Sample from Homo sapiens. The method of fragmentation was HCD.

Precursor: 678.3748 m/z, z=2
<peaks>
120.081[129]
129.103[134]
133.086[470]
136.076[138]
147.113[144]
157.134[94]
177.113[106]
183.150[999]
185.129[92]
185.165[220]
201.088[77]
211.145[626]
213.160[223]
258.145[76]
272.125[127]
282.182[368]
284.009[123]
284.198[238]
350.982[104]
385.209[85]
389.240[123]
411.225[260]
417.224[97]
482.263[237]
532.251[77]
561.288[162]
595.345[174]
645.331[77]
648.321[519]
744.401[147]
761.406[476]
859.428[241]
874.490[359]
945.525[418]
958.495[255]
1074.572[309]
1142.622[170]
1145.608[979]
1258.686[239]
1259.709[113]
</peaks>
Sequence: PLAEALLSGDLEK
Conf.: 99%
Molecular formula: C60H102N14O21
Intensity explained: 71%
Order not shown by the fragments: G9-D10, L11-E12
Peak annotations: {"a2": 183.150, "y11": 1145.608, "b2": 211.145, "y6": 648.321, "y7": 761.406, "y9": 945.525, "b3": 282.182, "y8": 874.490, "y10": 1074.572, "b4": 411.225, "y12": 1258.686, "b5": 482.263, "b6": 595.345, "y5": 561.288, "y1": 147.113, "y1-H2O": 129.103, "int. AEA": 272.125, "y3": 389.240, "int. LA-CO": 157.134, "int. LA": 185.129, "int. LAEA": 385.209, "int. AE": 201.088, "y2-H2O": 258.145}